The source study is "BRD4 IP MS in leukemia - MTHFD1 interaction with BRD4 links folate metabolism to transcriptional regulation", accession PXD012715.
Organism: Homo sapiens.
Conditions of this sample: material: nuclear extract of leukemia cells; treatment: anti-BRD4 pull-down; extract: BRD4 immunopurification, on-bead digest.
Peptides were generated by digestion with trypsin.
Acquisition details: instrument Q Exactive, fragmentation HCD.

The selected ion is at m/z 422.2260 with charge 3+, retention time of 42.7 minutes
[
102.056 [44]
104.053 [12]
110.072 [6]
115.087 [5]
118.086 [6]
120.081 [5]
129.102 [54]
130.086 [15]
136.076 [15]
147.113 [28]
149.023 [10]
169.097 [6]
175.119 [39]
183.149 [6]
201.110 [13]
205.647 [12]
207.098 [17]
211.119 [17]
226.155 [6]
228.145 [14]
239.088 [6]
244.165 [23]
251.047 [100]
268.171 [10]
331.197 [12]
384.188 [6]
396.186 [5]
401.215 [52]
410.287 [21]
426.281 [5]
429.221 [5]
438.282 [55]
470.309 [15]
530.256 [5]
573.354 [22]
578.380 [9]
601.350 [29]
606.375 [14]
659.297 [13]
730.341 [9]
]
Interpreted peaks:
175.119 → y1
401.215 → y3
201.110 → y3²⁺
530.256 → y4
659.297 → y5
730.341 → y6
228.145 → b2
438.282 → b4
268.171 → b5²⁺
606.375 → b6
384.188 → y3-NH3
211.119 → b2-NH3
410.287 → a4
578.380 → a6
102.056 → immonium E
ID: ARPLPAEEPER, probability 99%
Mods: none
Precursor error: -0.8 ppm
Explained intensity: 43%
Backbone bonds with an ion: 7 of 10
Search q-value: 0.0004
Source protein: DNA (cytosine-5)-methyltransferase 1 (DNMT1, P26358)
Protein positions: 214-224
Specificity: one end was not made by the enzyme
Order taken from the database: A1-R2, P3-L4, P9-E10